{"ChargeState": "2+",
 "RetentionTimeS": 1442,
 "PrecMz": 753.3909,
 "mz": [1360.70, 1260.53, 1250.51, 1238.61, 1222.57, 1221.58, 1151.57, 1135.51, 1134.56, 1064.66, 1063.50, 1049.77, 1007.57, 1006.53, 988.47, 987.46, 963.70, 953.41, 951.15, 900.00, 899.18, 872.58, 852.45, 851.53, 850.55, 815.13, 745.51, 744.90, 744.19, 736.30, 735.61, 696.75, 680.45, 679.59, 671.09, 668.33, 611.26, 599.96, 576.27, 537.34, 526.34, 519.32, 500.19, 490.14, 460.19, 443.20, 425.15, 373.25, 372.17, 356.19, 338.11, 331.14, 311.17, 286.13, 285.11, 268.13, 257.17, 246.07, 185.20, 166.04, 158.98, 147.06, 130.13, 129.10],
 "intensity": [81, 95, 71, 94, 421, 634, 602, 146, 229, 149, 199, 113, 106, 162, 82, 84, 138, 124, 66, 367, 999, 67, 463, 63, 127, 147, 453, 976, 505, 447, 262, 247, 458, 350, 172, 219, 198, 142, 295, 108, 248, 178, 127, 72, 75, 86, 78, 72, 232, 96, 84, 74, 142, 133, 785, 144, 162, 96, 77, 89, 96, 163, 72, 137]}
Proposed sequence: FHSAGPFKDTATVK - 99%
Modifications: none | Molecular formula: C69H104N18O20 | Monoisotopic mass: 1504.7674 Da | Mass error: -0.1 ppm | Intensity explained: 36% | Backbone bonds with an ion: 8 of 13 | Protein: Cadherin-12 (Cdh12, Q5RJH3) | Residues: 359-372 | Order taken from the database: F1-H2, P6-K8, T10-T12
Interpreted peaks: {"b(2)": 285.11, "y(12)": 1221.58, "p-H2O++": 744.19, "y(12) M+1": 1222.57, "b(3)": 372.17, "y(11)": 1134.56, "y(10)": 1063.50, "y(12)++": 611.26, "y(5)": 519.32, "y(1)": 147.06, "y(9)": 1006.53, "a(2)": 257.17, "y(10) M+1": 1064.66, "y(11) M+1": 1135.51, "y(1)-H2O": 129.10, "b(5)": 500.19, "y(9) M+1": 1007.57, "y(2)": 246.07, "b(12)": 1260.53, "b(4)": 443.20, "b(9)": 987.46, "b(4)-H2O": 425.15, "b(3) M+1": 373.25, "b(8)": 872.58}

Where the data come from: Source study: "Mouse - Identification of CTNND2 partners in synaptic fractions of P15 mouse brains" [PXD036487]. Material from Mus musculus was analysed. Experimental condition: strain: Swiss; material: brain synaptic membrane fraction; time: postnatal day 15. Enzymatic digestion was performed using trypsin. Tandem mass spectra were obtained on Orbitrap Fusion by means of HCD fragmentation. Fragment m/z values are accurate only to about 0.5.